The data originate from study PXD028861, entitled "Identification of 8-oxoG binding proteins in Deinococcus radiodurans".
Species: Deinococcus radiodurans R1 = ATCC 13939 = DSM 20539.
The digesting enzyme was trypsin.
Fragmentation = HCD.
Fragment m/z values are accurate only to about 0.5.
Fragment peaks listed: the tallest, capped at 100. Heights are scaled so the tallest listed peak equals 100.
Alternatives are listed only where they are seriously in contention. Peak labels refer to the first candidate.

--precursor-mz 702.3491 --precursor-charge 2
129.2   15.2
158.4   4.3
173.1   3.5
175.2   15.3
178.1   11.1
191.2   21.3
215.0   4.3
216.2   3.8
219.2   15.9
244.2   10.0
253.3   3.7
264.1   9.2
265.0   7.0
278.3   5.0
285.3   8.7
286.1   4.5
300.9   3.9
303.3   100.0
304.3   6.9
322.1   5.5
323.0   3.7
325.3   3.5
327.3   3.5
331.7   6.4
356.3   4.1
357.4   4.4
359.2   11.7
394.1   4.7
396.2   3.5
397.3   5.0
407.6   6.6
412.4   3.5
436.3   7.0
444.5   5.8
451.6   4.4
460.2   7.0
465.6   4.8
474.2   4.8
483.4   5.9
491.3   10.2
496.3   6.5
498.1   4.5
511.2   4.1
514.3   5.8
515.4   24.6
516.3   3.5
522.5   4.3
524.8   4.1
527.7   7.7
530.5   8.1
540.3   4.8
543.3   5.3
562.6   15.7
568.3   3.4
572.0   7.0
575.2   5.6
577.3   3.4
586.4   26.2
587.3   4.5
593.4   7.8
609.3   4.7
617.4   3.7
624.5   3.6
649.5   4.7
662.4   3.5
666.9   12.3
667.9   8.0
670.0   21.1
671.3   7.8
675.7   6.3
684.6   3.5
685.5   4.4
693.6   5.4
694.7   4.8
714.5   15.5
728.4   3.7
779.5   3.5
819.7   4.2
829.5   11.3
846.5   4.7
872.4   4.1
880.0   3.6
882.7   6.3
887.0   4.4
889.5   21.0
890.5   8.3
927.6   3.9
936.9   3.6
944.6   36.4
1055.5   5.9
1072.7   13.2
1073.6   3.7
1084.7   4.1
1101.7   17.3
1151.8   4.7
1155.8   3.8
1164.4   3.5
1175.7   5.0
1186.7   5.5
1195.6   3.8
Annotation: 175.2 y1; 303.3 y2; 515.4 y4; 586.4 y5; 714.5 y6; 829.5 y7; 944.6 y8; 1072.7 y9; 666.9 y11 2+; 219.2 b2; 889.5 b8; 1101.7 b10; 285.3 y2-H2O; 191.2 a2; 662.4 a6; 516.3 y4 iso1; 587.3 y5 iso1; 890.5 b8 iso1
Top hit: AFLQDDKAPDQR
Confidence: firm, 99%
Mods: none
Molecular formula: C60H94N18O21
Calculated monoisotopic mass: 1402.6841 Da
Precursor error: -0.3 ppm
Matched intensity: 43%
Backbone bonds with an ion: 10 of 11
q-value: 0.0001
Taxon: Deinococcus radiodurans
Neutral mass: 1402.684 Da
Order not shown by the fragments: P9-D10